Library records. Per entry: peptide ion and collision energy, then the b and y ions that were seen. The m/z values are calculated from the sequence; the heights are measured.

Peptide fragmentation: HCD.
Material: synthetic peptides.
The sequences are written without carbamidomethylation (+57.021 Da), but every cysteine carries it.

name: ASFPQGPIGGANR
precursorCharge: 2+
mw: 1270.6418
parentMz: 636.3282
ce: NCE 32
productMz: [159.08, 175.12, 289.16, 342.69, 371.20, 417.22, 435.23, 474.24, 483.76, 557.29, 587.33, 684.38, 741.40, 869.46, 966.51, 1113.58]
abundance: [2, 2, 1, 2, 1, 4, 4, 18, 100, 18, 2, 23, 60, 14, 39, 1]
ion: ["b(2)", "y(1)", "y(2)", "y(7)++", "y(8)++", "y(4)", "y(9)++", "y(5)", "y(10)++", "y(11)++", "y(6)", "y(7)", "y(8)", "y(9)", "y(10)", "y(11)"]

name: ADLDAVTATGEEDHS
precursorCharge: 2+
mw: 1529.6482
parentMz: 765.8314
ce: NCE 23
productMz: [187.07, 243.11, 300.16, 358.14, 415.18, 486.22, 487.18, 585.29, 616.22, 672.80, 673.24, 686.34, 774.29, 845.33, 858.42, 946.37, 1045.44, 1116.48, 1231.51]
abundance: [5, 3, 12, 2, 21, 39, 3, 43, 4, 7, 28, 13, 38, 36, 5, 100, 30, 12, 9]
ion: ["b(2)", "y(2)", "b(3)", "y(3)", "b(4)", "b(5)", "y(4)", "b(6)", "y(5)", "y(13)++", "y(6)", "b(7)", "y(7)", "y(8)", "b(9)", "y(9)", "y(10)", "y(11)", "y(12)"]

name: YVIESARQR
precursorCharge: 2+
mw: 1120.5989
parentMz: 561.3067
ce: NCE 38
productMz: [175.12, 263.14, 265.66, 303.18, 309.18, 373.70, 376.22, 430.24, 459.28, 479.78, 505.27, 530.32, 617.35, 746.39, 819.44, 859.47, 947.49, 958.54]
abundance: [52, 100, 5, 16, 50, 11, 8, 53, 3, 49, 3, 8, 25, 39, 15, 58, 10, 8]
ion: ["y(1)", "b(2)", "y(4)++", "y(2)", "y(5)++", "y(6)++", "b(3)", "y(7)++", "y(3)", "y(8)++", "b(4)", "y(4)", "y(5)", "y(6)", "b(7)", "y(7)", "b(8)", "y(8)"]